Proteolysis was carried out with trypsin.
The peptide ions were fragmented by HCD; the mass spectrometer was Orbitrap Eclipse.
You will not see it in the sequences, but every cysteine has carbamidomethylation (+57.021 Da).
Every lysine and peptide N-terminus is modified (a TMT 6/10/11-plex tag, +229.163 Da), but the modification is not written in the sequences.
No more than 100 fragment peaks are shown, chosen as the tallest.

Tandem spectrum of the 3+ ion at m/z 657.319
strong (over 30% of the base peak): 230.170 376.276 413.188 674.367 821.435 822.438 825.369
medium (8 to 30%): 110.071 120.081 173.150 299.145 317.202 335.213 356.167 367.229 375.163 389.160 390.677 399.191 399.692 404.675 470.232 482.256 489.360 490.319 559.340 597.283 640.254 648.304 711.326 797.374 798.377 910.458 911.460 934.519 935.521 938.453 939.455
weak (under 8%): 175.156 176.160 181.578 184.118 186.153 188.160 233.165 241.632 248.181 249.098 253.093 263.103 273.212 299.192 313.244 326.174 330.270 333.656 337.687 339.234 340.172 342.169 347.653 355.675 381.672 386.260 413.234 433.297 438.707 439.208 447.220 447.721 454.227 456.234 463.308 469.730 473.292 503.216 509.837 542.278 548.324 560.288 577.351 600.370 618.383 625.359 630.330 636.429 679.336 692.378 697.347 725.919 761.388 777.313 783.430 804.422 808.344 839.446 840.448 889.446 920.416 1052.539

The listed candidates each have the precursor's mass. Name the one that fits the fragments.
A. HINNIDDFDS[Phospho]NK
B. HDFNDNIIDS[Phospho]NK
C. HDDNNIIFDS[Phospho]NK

HDDNNIIFDS[Phospho]NK, candidate C. Totals of matched b and y ions: 4 for A, 6 for B and 14 for C.

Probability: 99%
Peak annotations:
376.276	y1
490.319	y2
367.229	b1
184.118	b1++
482.256	b2
241.632	b2++
597.283	b3
299.145	b3++
711.326	b4
356.167	b4++
825.369	b5
413.188	b5++
938.453	b6
469.730	b6++
473.292	y2-NH3
559.340	y3-H3PO4
674.367	y4-H3PO4
337.687	y4-H3PO4++
821.435	y5-H3PO4
934.519	y6-H3PO4
347.653	b4-NH3++
808.344	b5-NH3
404.675	b5-NH3++
339.234	a1
797.374	a5
910.458	a6
263.103	int(FD)
110.071	immonium H
120.081	immonium F
230.170	whole tag
470.232	b6++ isotope
939.455	b6 isotope